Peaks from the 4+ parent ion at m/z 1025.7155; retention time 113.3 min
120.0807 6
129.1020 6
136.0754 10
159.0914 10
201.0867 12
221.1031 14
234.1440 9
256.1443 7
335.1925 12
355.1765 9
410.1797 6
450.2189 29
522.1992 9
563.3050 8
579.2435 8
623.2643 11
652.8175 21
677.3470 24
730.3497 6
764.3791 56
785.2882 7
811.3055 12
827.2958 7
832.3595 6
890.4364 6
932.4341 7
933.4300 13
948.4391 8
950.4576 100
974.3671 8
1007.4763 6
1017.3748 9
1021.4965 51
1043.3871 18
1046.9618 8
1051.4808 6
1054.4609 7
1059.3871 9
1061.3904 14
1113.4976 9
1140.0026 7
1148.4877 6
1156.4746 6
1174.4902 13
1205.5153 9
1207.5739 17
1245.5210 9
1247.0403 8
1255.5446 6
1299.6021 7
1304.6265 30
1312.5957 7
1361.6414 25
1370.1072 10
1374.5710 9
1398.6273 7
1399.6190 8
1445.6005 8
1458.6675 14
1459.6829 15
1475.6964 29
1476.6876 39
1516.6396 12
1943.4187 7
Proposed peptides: unknown
Measured neutral mass: 4098.833 Da

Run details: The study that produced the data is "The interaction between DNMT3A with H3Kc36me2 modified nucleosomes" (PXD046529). In terms of species, the sample is from Homo sapiens. The sample: material: recombinant DNMT3A1 (1-427) in complex with H3Kc36me2 nucleosomes; treatment: EDC/sulfo-NHS cross-linking; extract: gel bands above DNMT3A1 1-427, tryptic digest. The peptides come from proteins digested with trypsin. Data acquired on Orbitrap Fusion Lumos.